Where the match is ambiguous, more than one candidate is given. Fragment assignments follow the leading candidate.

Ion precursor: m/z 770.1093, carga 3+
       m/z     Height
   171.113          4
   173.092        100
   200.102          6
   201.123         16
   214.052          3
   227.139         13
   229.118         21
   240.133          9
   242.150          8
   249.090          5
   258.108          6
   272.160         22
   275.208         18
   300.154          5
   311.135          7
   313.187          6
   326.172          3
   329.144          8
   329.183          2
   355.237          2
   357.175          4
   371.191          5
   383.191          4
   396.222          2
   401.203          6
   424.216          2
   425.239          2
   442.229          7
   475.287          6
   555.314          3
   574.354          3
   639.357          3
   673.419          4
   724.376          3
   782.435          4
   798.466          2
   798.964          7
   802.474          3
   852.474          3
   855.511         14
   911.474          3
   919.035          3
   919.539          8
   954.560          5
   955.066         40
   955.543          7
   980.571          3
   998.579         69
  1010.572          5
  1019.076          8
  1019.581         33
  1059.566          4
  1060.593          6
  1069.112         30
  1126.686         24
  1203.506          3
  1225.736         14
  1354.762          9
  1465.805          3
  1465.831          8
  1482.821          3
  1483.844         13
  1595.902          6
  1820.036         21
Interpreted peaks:
275.208	y2+
475.287	y4+
574.354	y5+
673.419	y6+
802.474	y7+
998.579	y9+
1126.686	y10+
1225.736	y11+
798.466	y14++
919.035	y16++
954.560	y17++
1019.076	y18++
173.092	b2+
272.160	b3+
401.203	b4+
980.571	y9-H2O+
1465.831	y13-NH3+
1820.036	y16-NH3+
1010.572	y18-NH3++
383.191	b4-H2O+
171.113	internal AV
200.102	internal AQ
201.123	internal VE-CO
229.118	internal VE
242.150	internal QL
258.108	internal QE
300.154	internal AVE
311.135	internal EAQ-H2O
313.187	internal AQL
326.172	internal PVE
329.144	internal EAQ
329.183	internal AEK
357.175	internal QEV
371.191	internal LQE
425.239	internal PVEV
442.229	internal EAQL
Proposed peptide: TAVEAQLLQEVKPVEVVAEKK
Estimated probability: 99%
Not ruled out: n/a
Monoisotopic mass: 2307.3050 Da; Precursor mass error: +0.5 ppm; Intensity explained: 64%; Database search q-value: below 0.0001; Protein match: Uncharacterized protein (SMACR_06292, A0A8S8ZWH9); Protein positions: 660-680; Species: Sordaria macrospora; Residues whose order the peaks leave open: T1-A2, Q6-L7, L8-E10, P13-V14, A18-E19

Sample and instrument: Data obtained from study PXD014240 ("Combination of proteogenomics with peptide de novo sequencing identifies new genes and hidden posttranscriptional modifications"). The origin of the sample is Sordaria macrospora. Sample conditions: strain: R19027 (wild type); genotype: wild type; genome: PRJNA391581; material: mycelium; time: 7 days; medium: BMM liquid medium; method: trypsin digestion, pH 8. Peptides were produced with trypsin as the protease.